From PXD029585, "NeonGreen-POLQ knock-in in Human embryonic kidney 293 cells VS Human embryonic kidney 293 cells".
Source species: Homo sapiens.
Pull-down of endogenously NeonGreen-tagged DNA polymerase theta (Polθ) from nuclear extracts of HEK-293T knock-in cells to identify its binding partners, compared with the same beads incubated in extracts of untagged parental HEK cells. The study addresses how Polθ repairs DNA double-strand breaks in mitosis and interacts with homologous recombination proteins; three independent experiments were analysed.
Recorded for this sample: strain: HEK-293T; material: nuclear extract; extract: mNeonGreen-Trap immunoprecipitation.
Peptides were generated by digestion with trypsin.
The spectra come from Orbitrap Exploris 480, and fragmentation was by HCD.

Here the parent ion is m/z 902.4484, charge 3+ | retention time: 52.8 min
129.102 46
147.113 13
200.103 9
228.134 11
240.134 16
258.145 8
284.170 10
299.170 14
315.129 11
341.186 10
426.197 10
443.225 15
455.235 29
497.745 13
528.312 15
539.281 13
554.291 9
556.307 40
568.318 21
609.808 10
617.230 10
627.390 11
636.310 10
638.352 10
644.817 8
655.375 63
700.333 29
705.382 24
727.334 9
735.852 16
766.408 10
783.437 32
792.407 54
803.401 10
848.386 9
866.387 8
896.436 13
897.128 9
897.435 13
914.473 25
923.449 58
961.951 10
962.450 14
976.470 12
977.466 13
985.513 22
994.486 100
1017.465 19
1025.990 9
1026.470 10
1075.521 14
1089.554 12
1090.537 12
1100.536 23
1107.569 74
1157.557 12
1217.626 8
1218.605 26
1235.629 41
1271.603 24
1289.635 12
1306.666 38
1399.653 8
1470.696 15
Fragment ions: 147.11 y(1) +K; 284.17 y(2) +H; 455.24 y(4) +NG; 568.32 y(5) +L; 705.38 y(6) +H; 792.41 y(7) +S; 923.45 y(8) +M; 994.49 y(9) +A; 497.75 y(9)(2+); 1107.57 y(10) +L; 554.29 y(10)(2+); 1235.63 y(11) +Q; 1306.67 y(12) +A; 803.40 y(15)(2+) +GNQ; 896.44 y(17)(2+) +AD; 961.95 y(18)(2+) +M; 1075.52 y(20)(2+) +VQ; 258.15 b(2) +KE; 443.23 b(4) +NA; 556.31 b(5) +L; 655.38 b(6) +V; 783.44 b(7) +Q; 914.47 b(8) +M; 985.51 b(9) +A; 1100.54 b(10) +D; 1157.56 b(11) +G; 1271.60 b(12) +N; 636.31 b(12)(2+); 1399.65 b(13) +Q; 700.33 b(13)(2+); 1470.70 b(14) +A; 735.85 b(14)(2+); 129.10 y(1)-H2O; 976.47 y(9)-H2O; 977.47 y(9)-NH3; 1089.55 y(10)-H2O; 1090.54 y(10)-NH3; 1217.63 y(11)-H2O; 1218.61 y(11)-NH3; 609.81 y(11)-NH3(2+); 1289.64 y(12)-NH3; 1017.47 y(19)-NH3(2+); 240.13 b(2)-H2O; 426.20 b(4)-NH3; 539.28 b(5)-NH3; 638.35 b(6)-NH3; 766.41 b(7)-NH3; 727.33 b(14)-NH3(2+); 528.31 a(5); 200.10 internal QA; 228.13 internal VQ; 299.17 internal NAL; 315.13 internal ENA; 962.45 y(18)(2+) 13C
Rank 1: KENALVQMADGNQAQLAMSHLNGHK - 99%
Modified residues: none
Calculated mass: 2704.3174 Da
Bonds covered: 21 of 24
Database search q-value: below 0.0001
Source protein: Polypyrimidine tract-binding protein 1 (PTBP1, P26599)
Location: 400-424
Measured neutral mass: 2704.323 Da
Order taken from the database: K1-E2, N3-A4, N22-G23